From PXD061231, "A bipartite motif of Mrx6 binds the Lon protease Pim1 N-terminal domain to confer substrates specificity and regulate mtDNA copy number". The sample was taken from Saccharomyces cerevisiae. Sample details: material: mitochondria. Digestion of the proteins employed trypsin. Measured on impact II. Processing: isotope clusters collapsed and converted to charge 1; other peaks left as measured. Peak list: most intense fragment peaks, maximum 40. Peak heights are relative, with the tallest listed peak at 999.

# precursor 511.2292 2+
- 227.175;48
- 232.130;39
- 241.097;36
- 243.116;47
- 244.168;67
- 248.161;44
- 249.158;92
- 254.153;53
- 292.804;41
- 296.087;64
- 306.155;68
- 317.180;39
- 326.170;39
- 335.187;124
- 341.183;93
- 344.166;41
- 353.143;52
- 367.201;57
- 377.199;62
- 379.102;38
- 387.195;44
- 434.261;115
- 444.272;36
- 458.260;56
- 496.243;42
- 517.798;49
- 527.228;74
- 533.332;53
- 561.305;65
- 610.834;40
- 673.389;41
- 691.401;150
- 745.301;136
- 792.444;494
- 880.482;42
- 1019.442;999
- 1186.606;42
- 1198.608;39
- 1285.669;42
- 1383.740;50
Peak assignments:
y3 +YGK: 367.201
y4 +C[Carbamidomethyl]: 527.228
y6 +SM: 745.301
a2: 249.158
Ranked matches:
1. IYSMC[Carbamidomethyl]YGK: 90%
Modifications: carbamidomethylation on C5
Molecular formula: C45H68N10O13S2
Calculated mass: 1020.4409 Da
Precursor mass error: +2.9 ppm
Matched intensity: 10%
Bond coverage: 3 of 7
Protein: Uncharacterized protein YDR514C (YDR514C, Q04408)
Position in protein: 352-359
Residues whose order the peaks leave open: I1-Y2, S3-M4, Y6-K8